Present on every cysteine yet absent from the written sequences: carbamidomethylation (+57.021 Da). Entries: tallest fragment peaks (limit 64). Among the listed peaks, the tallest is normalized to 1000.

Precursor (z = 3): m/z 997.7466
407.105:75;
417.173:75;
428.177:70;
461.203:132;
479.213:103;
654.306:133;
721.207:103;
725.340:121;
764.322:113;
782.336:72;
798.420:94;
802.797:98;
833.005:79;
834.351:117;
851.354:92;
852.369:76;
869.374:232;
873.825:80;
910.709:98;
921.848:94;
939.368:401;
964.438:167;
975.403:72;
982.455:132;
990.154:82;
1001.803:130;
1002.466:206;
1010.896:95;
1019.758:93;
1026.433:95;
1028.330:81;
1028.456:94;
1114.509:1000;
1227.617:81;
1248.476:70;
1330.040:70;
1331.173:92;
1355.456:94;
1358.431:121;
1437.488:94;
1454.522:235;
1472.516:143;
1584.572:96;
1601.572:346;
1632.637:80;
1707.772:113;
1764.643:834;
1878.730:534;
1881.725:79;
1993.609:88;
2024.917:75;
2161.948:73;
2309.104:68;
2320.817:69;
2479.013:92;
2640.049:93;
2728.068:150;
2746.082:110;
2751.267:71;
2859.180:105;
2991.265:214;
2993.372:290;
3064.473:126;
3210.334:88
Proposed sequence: MSCMDNKDGSCSVEYIPYEAGTYSLN
Chance of being right: 0.90
PTMs: only the fixed ones; Chemical formula: C124H187N31O47S4; Precursor error: +3.4 ppm; Share of listed intensity explained: 46%; Backbone bonds with an ion: 10 of 25; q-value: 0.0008
Explained peaks: 654.306: y6, 725.340: y7, 1114.509: y10, 1472.516: b13, 1601.572: b14, 1764.643: b15, 939.368: b16++, 1248.476: b22++, 1330.040: b23++, 2746.082: b24, 2859.180: b25, 479.213: y4-NH3, 721.207: b6-H2O, 1355.456: b12-H2O, 1454.522: b13-H2O, 1584.572: b14-NH3, 873.825: b15-H2O++, 2728.068: b24-H2O, 407.105: internal CMD, 461.203: internal PYEA

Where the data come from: Organism: Homo sapiens. Proteolytic enzyme: trypsin. What were the spectra measured on? timsTOF Pro. Where isotope peaks gave a fragment's charge, it was converted to its singly charged m/z.